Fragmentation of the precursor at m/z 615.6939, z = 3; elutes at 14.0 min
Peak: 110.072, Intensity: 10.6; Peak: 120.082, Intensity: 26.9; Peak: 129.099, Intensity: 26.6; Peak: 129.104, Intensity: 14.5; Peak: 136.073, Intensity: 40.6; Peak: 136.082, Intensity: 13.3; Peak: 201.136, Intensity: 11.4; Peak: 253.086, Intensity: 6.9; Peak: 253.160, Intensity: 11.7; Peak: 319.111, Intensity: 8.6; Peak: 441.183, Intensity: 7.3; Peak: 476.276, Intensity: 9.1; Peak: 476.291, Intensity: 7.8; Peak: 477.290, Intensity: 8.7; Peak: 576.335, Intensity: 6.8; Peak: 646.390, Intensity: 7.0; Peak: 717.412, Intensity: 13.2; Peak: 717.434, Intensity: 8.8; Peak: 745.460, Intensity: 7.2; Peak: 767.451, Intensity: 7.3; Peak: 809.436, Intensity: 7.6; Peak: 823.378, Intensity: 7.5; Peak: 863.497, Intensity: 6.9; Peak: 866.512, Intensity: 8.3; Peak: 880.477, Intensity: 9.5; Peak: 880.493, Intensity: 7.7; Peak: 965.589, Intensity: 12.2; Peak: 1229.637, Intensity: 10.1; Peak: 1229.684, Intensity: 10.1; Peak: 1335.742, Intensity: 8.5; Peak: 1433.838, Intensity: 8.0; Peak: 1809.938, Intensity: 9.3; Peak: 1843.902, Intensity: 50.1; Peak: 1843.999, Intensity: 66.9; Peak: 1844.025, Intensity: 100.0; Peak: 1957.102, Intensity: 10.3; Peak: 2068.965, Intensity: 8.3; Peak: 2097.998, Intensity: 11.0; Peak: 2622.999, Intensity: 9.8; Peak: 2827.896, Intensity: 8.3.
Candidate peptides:
1. GPQEKKVVVYLQKLDT - high, 90%
Mods: none
Elemental formula: C84H141N21O25
Monoisotopic mass: 1844.0407 Da
Error: +10.4 ppm
Share of listed intensity explained: 20%
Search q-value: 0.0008
Organism: Homo sapiens
Precursor neutral mass: 1844.060 Da
Residues the ladder does not order: G1-E4, K5-V7, L11-Q12, K13-D15
Ion assignments: 136.073 -> immonium Y, 476.276 -> y4, 717.412 -> y6, 717.434 -> y12^2, 767.451 -> b7, 863.497 -> b15^2, 866.512 -> b8, 880.477 -> y7, 965.589 -> b9, 1433.838 -> y12

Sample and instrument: The origin of the sample is Homo sapiens. The sample: run type: fraction series; strain: IHW09061; material: HLA-homozygous B lymphoblastoid cells; medium: RPMI with 15% fetal bovine serum and sodium pyruvate; extract: HLA-DQ-bound peptides (SPVL3 antibody affinity eluate); fraction: RP-HPLC fraction 22. There was no protease digestion in this experiment. MS/MS acquired on TripleTOF 5600.